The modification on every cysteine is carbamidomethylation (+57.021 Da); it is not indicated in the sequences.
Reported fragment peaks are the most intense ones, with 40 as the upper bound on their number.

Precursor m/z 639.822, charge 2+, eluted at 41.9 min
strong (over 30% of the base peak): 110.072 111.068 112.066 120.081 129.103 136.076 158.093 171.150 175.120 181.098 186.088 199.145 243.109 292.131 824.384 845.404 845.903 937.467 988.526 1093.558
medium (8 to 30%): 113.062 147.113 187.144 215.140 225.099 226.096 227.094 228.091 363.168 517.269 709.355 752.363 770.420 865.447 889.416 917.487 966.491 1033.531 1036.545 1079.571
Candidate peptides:
- NAGVIDEYLER (99%)
Modifications: none; Molecular formula: C55H87N15O20; Bond coverage: 6 of 10; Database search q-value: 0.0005; Stretches of unproven order: N1-A2, E7-E10
Fragment matches: 175.120 y1, 709.355 y5, 824.384 y6, 937.467 y7, 1036.545 y8, 1093.558 y9, 186.088 b2, 243.109 b3, 225.099 b3-H2O, 158.093 a2, 136.076 immonium Y

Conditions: Source species: Arabidopsis thaliana. Recorded for this sample: strain: Col-0; genotype: wild type; treatment: 15N metabolic labelling. Proteolysis: trypsin. These are HCD spectra acquired on Orbitrap Exploris 240.